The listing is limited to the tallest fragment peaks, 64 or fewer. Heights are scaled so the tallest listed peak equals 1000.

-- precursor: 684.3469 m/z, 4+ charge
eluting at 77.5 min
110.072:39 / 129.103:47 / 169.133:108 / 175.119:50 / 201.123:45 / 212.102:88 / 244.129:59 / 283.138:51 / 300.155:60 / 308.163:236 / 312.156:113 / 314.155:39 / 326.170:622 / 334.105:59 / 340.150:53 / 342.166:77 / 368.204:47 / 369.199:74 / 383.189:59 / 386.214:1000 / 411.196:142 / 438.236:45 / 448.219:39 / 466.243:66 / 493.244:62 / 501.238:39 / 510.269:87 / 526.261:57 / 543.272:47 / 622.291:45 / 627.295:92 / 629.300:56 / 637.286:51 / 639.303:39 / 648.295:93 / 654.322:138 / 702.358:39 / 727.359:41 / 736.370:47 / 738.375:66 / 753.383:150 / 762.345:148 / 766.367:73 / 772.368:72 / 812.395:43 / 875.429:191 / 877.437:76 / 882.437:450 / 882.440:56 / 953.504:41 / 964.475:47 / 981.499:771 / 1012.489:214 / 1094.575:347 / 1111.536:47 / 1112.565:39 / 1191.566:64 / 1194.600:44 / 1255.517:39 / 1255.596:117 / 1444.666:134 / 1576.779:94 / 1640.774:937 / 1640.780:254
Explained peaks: 175.119 y1 +R; 386.214 y3 +PN; 501.238 y4 +D; 762.345 y6 +NF; 875.429 y7 +L; 1012.489 y8 +H; 1444.666 y12; 772.368 y13++ +V; 1640.780 y14 +P; 877.437 y15++ +I; 244.129 b2 +DK; 526.261 b5 +PNA; 654.322 b6 +Q; 753.383 b7 +V; 882.437 b8 +E; 981.499 b9 +V; 1094.575 b10 +I; 812.395 b15++; 368.204 y3-H2O; 1194.600 y10-CH4SO; 1576.779 y14-CH4SO; 637.286 b6-NH3; 736.370 b7-NH3; 964.475 b9-NH3; 953.504 a9; 212.102 internal PN; 283.138 internal PNA; 312.156 internal PVD; 334.105 internal DAM[Oxidation]; 383.189 internal PVDA; 411.196 internal PNAQ; 510.269 internal PNAQV; 110.072 immonium H
Best candidate: DKPNAQVEVIPVDAM[Oxidation]VHLNFDPNR (prob. 99%)
Calculated monoisotopic mass: 2733.3544 Da; Error: +1.5 ppm; Intensity explained: 60%; Cleavages seen: 16 of 23; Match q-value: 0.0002; Observed mass: 2733.358 Da; Order not shown by the fragments: D1-K2, P3-A5, D13-M15, N19-F20, P22-N23

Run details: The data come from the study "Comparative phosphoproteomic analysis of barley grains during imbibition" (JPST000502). Conditions of this sample: organism: Hordeum vulgare; strain: Golden Promise; material: embryo; extract: phosphopeptide enrichment (HAMMOC, titania). Digest: trypsin. The instrument in this experiment was TripleTOF 5600.